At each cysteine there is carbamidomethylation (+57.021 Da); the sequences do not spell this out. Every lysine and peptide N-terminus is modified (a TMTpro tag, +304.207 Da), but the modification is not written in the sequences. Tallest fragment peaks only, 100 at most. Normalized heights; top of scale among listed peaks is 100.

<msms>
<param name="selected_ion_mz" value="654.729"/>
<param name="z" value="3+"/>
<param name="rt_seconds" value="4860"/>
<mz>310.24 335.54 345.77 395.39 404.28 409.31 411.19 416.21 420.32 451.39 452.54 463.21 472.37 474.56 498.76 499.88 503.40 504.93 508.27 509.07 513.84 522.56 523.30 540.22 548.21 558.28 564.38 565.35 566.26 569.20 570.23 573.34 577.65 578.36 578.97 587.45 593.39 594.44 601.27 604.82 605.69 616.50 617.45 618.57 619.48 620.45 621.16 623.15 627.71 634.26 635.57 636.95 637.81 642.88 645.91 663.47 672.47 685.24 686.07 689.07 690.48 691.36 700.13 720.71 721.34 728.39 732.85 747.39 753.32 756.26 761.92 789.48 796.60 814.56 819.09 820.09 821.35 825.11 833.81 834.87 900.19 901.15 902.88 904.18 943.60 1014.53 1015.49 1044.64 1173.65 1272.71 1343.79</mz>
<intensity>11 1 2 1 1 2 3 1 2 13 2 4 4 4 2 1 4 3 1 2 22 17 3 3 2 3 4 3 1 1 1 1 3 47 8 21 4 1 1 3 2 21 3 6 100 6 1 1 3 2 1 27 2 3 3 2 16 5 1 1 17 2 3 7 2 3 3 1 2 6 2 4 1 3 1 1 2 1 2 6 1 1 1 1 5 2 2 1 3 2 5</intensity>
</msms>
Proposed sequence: VVLPTETEVAPAK
Est. probability: 99%
Modified residues: only the fixed ones; Share of listed intensity explained: 70%; Neutral mass: 1961.165 Da; Peptide ends: one end was not made by the enzyme; Order not shown by the fragments: V1-V2, P4-T5, T7-E8, P11-A12
Peak identities:
451.39: y(1)
619.48: y(3)
310.24: y(3)²⁺
690.48: y(4)
345.77: y(4)²⁺
789.48: y(5)
503.40: b(2)
616.50: b(3)
814.56: b(5)
943.60: b(6)
472.37: b(6)²⁺
1173.65: b(8)
587.45: b(8)²⁺
1272.71: b(9)
636.95: b(9)²⁺
1343.79: b(10)
513.84: b(7)-H2O²⁺
578.36: b(8)-H2O²⁺
522.56: y(2) or b(7)²⁺
672.47: b(10)²⁺ or y(4)-H2O
452.54: y(1)+i
617.45: b(3)+i
620.45: y(3)+i
691.36: y(4)+i

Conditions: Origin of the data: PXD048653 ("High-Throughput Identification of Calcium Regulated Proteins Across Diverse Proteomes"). Species sampled: Homo sapiens. Experimental condition: strain: HEK293T; material: cell lysate, soluble fraction after heating; treatment: thermal gradient 42-62 °C (PISA); fraction: 3. Cleavage enzyme: trypsin. Spectra were recorded on Orbitrap Eclipse using CID fragmentation. Fragment masses are of low resolution, good to about 0.5 m/z.